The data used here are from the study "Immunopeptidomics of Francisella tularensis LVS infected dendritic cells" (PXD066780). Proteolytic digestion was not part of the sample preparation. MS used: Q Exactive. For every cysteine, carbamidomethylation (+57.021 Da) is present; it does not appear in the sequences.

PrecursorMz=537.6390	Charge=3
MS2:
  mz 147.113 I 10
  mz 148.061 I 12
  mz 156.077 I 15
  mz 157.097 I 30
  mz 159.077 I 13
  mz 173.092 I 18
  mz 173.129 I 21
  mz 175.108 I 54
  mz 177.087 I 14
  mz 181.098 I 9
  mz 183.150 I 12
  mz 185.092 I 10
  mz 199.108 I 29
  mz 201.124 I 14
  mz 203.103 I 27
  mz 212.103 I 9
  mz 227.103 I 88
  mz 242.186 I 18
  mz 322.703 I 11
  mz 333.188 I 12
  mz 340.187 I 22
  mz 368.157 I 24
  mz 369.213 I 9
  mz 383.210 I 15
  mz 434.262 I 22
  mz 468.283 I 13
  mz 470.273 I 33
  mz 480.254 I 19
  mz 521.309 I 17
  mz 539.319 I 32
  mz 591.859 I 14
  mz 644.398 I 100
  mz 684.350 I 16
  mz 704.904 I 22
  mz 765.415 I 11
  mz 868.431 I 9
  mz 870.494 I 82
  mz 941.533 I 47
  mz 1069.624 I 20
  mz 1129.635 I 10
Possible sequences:
1) TTPEIKAPEPLSSLK, 0.99
Theoretical neutral mass: 1609.8927 Da | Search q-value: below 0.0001 | Source protein: CCR4-NOT transcription complex subunit 3 (Cnot3, Q8K0V4) | Organism: Mus musculus
Assignments:
y1 147.113
internal LS-CO 173.129
a2 175.108
internal TP-H2O 181.098
b2-H2O 185.092
internal TP 199.108
internal LS 201.124
b2 203.103
internal PE 227.103
y2-H2O 242.186
y6²⁺ 322.703
internal PEI 340.187
y4 434.262
internal PEIK 468.283
y13³⁺ 470.273
internal PEIKA 539.319
y11²⁺ 591.859
y6 644.398
y13²⁺ 704.904
y8 870.494
y9 941.533
y10 1069.624